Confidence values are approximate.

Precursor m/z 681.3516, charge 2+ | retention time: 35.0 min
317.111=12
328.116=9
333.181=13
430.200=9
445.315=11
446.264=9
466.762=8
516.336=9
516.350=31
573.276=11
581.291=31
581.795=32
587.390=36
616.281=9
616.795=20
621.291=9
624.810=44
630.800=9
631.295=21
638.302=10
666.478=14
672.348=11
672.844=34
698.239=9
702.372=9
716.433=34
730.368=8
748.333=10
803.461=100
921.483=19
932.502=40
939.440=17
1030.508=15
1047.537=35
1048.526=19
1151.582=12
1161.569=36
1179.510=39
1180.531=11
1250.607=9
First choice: LSNDESEAAGLKK
Confidence in the match: almost certain
Mods: none | Chemical formula: C56H96N16O23 | Calculated monoisotopic mass: 1360.6834 Da | Mass error: +3.8 ppm | Backbone bonds with an ion: 9 of 12 | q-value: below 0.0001 | Protein match: PH and SEC7 domain-containing protein 3 (PSD3, Q9NYI0) | Location: 996-1008 | Taxon: Homo sapiens | Specificity: one end was not made by the enzyme | Order taken from the database: G10-K13
Peaks accounted for: 803.46 y8 | 624.81 y12++ | 932.50 y9 | 587.39 y6 | 1161.57 y11 | 1047.54 y10 | 716.43 y7 | 672.84 parent-NH3++ | 581.80 y11++ 13C | 516.35 y5 | 581.29 y11++ | 1030.51 y10-NH3 | 317.11 int. SND | 445.32 y4 | 672.35 parent-H2O++ | 430.20 b4 | 466.76 y9++

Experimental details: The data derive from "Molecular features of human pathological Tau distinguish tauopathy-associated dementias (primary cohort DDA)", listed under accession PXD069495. The origin of the sample is Homo sapiens. Recorded for this sample: material: cerebral cortex; clinical group: chronic traumatic encephalopathy; extract: sarkosyl-insoluble fraction. The protein sample was treated with trypsin for digestion. The instrument in this experiment was timsTOF Pro.